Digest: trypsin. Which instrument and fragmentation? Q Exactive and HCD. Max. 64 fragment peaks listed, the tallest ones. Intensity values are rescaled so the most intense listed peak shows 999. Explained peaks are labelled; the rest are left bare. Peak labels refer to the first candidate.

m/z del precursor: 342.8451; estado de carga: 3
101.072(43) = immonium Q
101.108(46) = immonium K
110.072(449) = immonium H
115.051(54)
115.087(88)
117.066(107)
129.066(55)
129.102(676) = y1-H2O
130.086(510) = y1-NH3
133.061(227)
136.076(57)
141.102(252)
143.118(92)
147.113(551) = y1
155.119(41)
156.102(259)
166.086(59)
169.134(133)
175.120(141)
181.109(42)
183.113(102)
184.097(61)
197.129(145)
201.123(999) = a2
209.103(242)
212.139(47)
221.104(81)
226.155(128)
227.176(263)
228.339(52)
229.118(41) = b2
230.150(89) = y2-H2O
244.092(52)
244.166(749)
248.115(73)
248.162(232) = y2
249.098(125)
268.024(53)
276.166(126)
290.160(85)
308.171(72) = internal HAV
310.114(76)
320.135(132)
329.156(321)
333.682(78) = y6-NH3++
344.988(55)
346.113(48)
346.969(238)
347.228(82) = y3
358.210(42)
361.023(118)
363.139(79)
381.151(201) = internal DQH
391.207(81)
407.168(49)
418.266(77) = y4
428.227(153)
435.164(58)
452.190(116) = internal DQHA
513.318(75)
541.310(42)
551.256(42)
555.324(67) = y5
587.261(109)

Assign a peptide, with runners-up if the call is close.
DIDQHAVTK
Est. probability: 99%

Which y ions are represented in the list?
y1, y2, y3, y4 and y5.